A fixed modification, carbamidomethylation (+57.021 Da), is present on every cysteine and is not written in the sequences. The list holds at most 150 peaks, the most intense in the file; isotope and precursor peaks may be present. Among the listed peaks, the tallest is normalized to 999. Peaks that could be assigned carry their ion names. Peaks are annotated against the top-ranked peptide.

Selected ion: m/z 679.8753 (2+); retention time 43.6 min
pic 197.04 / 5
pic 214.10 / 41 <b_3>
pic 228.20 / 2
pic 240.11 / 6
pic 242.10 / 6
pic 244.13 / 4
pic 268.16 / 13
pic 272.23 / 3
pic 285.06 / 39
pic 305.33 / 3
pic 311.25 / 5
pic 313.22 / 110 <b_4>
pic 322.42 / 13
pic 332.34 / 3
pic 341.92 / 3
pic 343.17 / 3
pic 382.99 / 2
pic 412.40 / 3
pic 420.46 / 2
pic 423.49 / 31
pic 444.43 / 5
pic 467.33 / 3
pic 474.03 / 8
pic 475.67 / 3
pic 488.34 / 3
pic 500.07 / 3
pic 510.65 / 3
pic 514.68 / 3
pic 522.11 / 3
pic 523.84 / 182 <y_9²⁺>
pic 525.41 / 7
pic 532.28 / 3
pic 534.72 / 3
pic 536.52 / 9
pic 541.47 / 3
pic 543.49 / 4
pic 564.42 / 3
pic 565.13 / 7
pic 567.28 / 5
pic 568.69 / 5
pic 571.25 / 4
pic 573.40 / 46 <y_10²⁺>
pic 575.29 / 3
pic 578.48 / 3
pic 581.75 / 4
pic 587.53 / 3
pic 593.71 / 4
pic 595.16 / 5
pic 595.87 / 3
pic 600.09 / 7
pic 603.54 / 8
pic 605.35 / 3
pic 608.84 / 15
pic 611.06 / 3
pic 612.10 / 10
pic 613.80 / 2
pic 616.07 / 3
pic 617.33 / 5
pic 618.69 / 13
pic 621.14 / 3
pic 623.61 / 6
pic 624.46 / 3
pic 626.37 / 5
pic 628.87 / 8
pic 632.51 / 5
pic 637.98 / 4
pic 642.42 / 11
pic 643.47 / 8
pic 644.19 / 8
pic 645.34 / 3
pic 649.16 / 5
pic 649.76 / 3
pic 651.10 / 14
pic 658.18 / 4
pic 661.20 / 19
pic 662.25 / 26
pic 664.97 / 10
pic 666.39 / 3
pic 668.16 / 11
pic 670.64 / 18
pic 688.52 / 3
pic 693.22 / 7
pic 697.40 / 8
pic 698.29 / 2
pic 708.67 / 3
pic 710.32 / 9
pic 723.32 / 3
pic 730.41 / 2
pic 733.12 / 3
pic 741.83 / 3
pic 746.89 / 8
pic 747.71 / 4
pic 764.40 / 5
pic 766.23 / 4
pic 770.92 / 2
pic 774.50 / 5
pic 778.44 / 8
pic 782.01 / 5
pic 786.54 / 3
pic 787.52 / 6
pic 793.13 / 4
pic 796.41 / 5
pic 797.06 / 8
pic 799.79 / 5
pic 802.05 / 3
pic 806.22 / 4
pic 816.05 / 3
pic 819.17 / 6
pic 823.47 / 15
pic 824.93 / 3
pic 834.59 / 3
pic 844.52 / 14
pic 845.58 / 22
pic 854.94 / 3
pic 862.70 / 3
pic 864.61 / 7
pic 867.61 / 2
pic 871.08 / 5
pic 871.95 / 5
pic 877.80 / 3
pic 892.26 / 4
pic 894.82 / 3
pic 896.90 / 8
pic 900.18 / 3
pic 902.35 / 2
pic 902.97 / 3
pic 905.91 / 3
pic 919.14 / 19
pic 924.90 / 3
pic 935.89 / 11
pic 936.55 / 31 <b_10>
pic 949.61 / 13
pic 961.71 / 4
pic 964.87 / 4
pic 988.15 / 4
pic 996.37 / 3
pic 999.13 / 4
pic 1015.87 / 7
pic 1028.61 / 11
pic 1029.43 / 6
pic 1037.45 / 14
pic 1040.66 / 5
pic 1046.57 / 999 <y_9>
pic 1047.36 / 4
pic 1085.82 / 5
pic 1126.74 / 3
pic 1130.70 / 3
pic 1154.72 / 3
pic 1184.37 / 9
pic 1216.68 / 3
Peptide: AAAVPGNELLTFR (prob. 99%)
Mods: none
Molecular formula: C61H99N17O18
Calculated mass: 1357.7354 Da
Cleavages seen: 3 of 12
Observed mass: 1357.736 Da

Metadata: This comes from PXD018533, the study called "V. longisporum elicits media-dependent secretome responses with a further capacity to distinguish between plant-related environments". Derived from Verticillium longisporum. Conditions of this sample: strain: Vl43; material: culture supernatant (exoproteome); medium: simulated xylem medium; time: 4 days in test medium after 4 days pre-culture. Cleaved with trypsin. The instrument was LTQ Orbitrap Velos, and the fragmentation method was CID. Fragment tolerance: 0.5 m/z.